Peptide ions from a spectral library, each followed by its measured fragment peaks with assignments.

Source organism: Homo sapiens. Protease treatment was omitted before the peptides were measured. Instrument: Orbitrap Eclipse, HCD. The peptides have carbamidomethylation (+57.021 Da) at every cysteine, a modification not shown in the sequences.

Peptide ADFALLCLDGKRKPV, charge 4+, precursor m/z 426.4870
120.079 = 100 F immonium
129.100 = 21
133.042 = 25 C(cam) immonium
141.064 = 26
144.079 = 28
147.100 = 22
157.132 = 14
171.101 = 20
173.128 = 17
175.118 = 12
181.552 = 18
187.070 = 14 b2
189.112 = 11
191.117 = 17 internal-FA-CO
203.127 = 12
215.137 = 23 y2
219.112 = 17 internal-FA
233.128 = 18
235.107 = 26 internal-DF-CO
246.126 = 30
262.084 = 15
263.101 = 17 internal-DF
274.119 = 13
279.153 = 12
334.138 = 38 b3
342.730 = 16 y6++
363.105 = 10
377.184 = 10 a4
381.128 = 20
400.244 = 13 y7++
405.178 = 29 b4
409.233 = 9
417.723 = 9
418.215 = 22
420.898 = 9
421.239 = 11
435.270 = 9
456.786 = 33 y8++
457.281 = 15
461.230 = 10
461.895 = 13
516.290 = 19
518.266 = 16 b5
527.790 = 14 y9-H2O++
528.290 = 19 y9-NH3++
534.270 = 10
536.801 = 97 y9++
563.361 = 36
564.342 = 10
585.345 = 9
593.342 = 40 y10++
627.316 = 17
627.809 = 11
649.879 = 33 y11++
684.447 = 34 y6
685.418 = 40
685.903 = 26
691.349 = 15
691.837 = 15
692.384 = 12
700.374 = 9
799.479 = 36 y7
800.493 = 12
912.562 = 16 y8
P(correct): 0.99

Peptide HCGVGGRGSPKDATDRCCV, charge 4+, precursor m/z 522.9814
129.101 = 92
133.042 = 19 C(cam) immonium
155.091 = 35
159.076 = 16
181.564 = 16
188.070 = 26
205.096 = 18
209.092 = 16
218.058 = 16
226.115 = 19
226.158 = 16
244.128 = 25
278.119 = 17 y2
279.131 = 23
281.069 = 18
298.096 = 66 b2
341.179 = 17 internal-PKD
352.202 = 20
397.524 = 38
398.182 = 17
400.718 = 19
403.524 = 52 b12+++
420.699 = 20
427.208 = 30 b13+++
427.536 = 23
434.697 = 80 b9++
486.714 = 33
486.966 = 27
491.738 = 49
493.718 = 16
498.218 = 22
498.463 = 23
498.722 = 27
508.751 = 25
509.263 = 24
514.245 = 23
518.485 = 40 precursor-H2O++++
518.731 = 41 precursor-NH3++++
536.258 = 23
547.264 = 31 b11++
547.773 = 16
594.247 = 28 y4
597.949 = 18 y17+++
598.275 = 16
605.288 = 15
640.343 = 26
651.294 = 37 y18+++
654.305 = 28
665.248 = 16
685.369 = 19
703.352 = 25
709.278 = 61 y5
710.299 = 18
796.449 = 20
801.372 = 41
802.360 = 22
810.326 = 100 y6
818.359 = 22 y15++
845.409 = 24
881.354 = 68 y7
882.372 = 26
956.458 = 25
996.377 = 65 y8
997.394 = 37
P(correct): 0.99

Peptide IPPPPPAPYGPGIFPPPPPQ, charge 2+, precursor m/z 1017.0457
120.079 = 14 F immonium
126.053 = 11
129.102 = 5
136.073 = 5 Y immonium
147.075 = 4 y1
147.099 = 5
167.117 = 8 internal-PP-CO
181.561 = 16
195.111 = 20 internal-PP
211.144 = 4 b2
226.117 = 6 y2-H2O
244.127 = 41 y2
251.098 = 5
286.097 = 5
292.166 = 5 internal-PPP
297.190 = 6
341.180 = 86 y3
343.191 = 5
363.201 = 10 internal-PPPA
438.234 = 100 y4
460.257 = 12 internal-PPPPA
472.214 = 5
524.189 = 4
535.286 = 48 y5
557.308 = 13 internal-PPPPPA
614.339 = 4
627.842 = 9
628.335 = 5
631.291 = 5
632.340 = 71 y6
632.553 = 5
670.397 = 4 b7
671.402 = 5
704.365 = 4
779.391 = 6
822.428 = 6
851.448 = 5
930.489 = 6
931.473 = 6
932.463 = 6
947.496 = 6
948.503 = 6
969.510 = 6 b10-H2O
987.524 = 6 b10
997.500 = 9
998.513 = 9
1044.549 = 14
1045.530 = 8
1094.542 = 13
1095.569 = 8
1113.553 = 5
1141.610 = 12 b12
1143.629 = 4
1163.614 = 10
1191.610 = 36
1254.669 = 12 b13
1255.690 = 10
1288.660 = 16
1289.662 = 18
1305.702 = 5
1373.768 = 8
1374.727 = 5
1401.754 = 45 b14
1498.778 = 5
P(correct): 0.98

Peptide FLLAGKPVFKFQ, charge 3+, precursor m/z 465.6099
120.062 = 6
120.079 = 100 F immonium
129.101 = 66
129.123 = 6
131.069 = 6
133.084 = 7
147.075 = 10 y1
147.101 = 6
157.132 = 6
159.091 = 5
167.018 = 6
169.133 = 5
171.101 = 7
173.128 = 6
181.555 = 9
186.123 = 44
188.069 = 28
197.128 = 10
199.180 = 6
205.096 = 9
210.025 = 10
233.164 = 75 a2
257.161 = 9 internal-AGK
261.158 = 25 b2
276.169 = 17
294.145 = 15 y2
336.696 = 15
344.196 = 10 internal-PVF
370.247 = 5 internal-LAGK
383.220 = 9 y6++
422.240 = 10 y3
423.237 = 7 internal-FKF
445.984 = 7
446.233 = 8
447.250 = 13
450.241 = 8
450.493 = 8
461.232 = 6
471.002 = 15
471.253 = 17
472.292 = 13 internal-KPVF
478.000 = 19
478.250 = 23
511.295 = 13 y9++
565.315 = 6
567.839 = 36 y10++
569.309 = 16 y4
571.322 = 6
575.331 = 5
585.307 = 6
594.310 = 12
600.328 = 6
601.348 = 9
603.330 = 8
619.363 = 14 internal-PVFKF
620.357 = 7
624.362 = 9
624.874 = 6 b11++
627.998 = 6
628.333 = 7
631.322 = 8
636.996 = 34
672.383 = 18
765.429 = 65 y6
P(correct): 0.99